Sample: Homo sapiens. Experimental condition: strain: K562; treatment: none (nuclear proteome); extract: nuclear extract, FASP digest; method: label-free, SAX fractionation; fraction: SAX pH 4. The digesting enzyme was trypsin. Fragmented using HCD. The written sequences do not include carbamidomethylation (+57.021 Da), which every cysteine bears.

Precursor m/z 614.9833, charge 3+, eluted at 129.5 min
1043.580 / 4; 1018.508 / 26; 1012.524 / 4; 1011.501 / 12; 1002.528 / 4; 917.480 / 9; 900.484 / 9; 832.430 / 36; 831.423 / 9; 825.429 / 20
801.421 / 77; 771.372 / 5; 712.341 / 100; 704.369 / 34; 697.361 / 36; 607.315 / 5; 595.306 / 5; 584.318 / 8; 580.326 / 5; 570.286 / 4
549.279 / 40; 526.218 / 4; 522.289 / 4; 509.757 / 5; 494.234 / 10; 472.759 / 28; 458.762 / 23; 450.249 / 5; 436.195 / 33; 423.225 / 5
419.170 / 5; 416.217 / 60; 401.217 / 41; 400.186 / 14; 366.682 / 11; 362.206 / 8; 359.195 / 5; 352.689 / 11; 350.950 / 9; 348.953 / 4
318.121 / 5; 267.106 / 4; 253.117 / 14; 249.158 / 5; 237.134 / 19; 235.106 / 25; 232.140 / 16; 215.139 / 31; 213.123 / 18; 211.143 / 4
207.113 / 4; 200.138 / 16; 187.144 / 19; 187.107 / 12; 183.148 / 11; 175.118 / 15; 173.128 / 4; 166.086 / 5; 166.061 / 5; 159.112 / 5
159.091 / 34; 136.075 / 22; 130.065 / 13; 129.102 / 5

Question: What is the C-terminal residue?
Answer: Arginine (R)

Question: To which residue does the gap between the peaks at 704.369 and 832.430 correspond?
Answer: Gap of 128.061 observed, consistent with residue mass 128.059 for glutamine (Q).

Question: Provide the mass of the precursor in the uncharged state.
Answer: A neutral mass of 1841.928 Da follows from (m/z − 1.00728) × 3.

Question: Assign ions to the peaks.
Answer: 136.075: imm Y | 159.091: imm W | 175.118: y1 | 183.148: int(PI-CO) | 187.144: int(IT-CO) | 200.138: a2 | 211.143: int(PI) | 215.139: int(IT) | 267.106: int(EH) | 318.121: y2-NH3 | 352.689: b6++ | 419.170: y3-NH3 | 436.195: y3 | 494.234: b4 | 509.757: b8++ | 549.279: y4 | 570.286: y8++ | 704.369: b6 | 712.341: y5 | 801.421: int(PIQWLY) | 825.429: y6 | 832.430: b7 | 1011.501: y7 | 1018.508: b8

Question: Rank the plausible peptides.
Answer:
1. NLEHPIQWLYITCR 99%

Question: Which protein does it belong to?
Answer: Nuclear envelope integral membrane protein 1 (NEMP1, O14524), residues 314 to 327.